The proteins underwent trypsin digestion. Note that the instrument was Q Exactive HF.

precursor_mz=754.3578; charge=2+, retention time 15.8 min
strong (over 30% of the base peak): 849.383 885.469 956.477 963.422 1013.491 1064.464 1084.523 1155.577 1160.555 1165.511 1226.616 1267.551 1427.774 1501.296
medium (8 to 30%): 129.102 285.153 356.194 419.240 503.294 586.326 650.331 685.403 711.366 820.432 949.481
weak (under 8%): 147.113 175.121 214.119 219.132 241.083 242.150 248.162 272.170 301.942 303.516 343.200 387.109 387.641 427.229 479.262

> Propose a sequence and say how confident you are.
{"AAVTTTNGEEDFPR": "firm, 99%"}

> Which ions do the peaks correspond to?
m/z 175.121: y1
m/z 242.150: b3
m/z 272.170: y2
m/z 343.200: b4
m/z 419.240: y3
m/z 849.383: y7
m/z 963.422: y8
m/z 1064.464: y9
m/z 1165.511: y10

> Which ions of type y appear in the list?
y1, y2, y3, y7, y8, y9 and y10.

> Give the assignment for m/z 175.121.
Peak m/z 175.121 -> y1: the last residue (R), charge 1+.